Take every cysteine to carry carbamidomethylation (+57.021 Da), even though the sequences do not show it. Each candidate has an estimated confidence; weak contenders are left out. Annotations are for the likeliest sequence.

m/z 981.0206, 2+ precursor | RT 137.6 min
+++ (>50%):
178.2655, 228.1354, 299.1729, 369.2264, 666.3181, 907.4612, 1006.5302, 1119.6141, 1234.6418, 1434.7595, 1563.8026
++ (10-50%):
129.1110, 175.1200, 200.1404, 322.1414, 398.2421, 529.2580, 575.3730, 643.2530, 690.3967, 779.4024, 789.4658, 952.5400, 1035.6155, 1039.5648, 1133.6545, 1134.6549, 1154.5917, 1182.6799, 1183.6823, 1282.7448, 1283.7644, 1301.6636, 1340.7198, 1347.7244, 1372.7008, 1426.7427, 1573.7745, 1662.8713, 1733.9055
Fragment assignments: 175.1200 (y1); 369.2264 (y3); 529.2580 (y4); 666.3181 (y5); 779.4024 (y6); 907.4612 (y7); 1006.5302 (y8); 1119.6141 (y9); 1234.6418 (y10); 1347.7244 (y11); 1434.7595 (y12); 1563.8026 (y13); 1662.8713 (y14); 1733.9055 (y15); 228.1354 (b2); 299.1729 (b3); 398.2421 (b4); 200.1404 (a2)
Call: NLAVESLDLVQLHCPPR
Probability correct: 99%
Calculated monoisotopic mass: 1960.0200 Da
Precursor error: +3.4 ppm
Intensity explained: 65%
Bond coverage: 14 of 16
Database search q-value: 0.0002
Source protein: Probable oxidoreductase protein (RHE_CH01593, Q2K9U1)
Measured neutral mass: 1960.027 Da
Residues whose order the peaks leave open: N1-L2

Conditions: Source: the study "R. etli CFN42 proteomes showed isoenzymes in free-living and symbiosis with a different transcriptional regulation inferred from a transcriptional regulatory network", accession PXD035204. The material is from Rhizobium etli CFN 42. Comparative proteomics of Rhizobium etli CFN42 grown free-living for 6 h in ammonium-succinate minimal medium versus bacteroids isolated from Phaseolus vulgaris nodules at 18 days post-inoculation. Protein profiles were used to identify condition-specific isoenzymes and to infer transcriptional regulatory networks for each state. Conditions of this sample: strain: CFN42; material: bacteroids from root nodules; setting: symbiosis with Phaseolus vulgaris; time: 18 days post-inoculation. Proteolysis: trypsin. Which instrument and fragmentation? LTQ and HCD.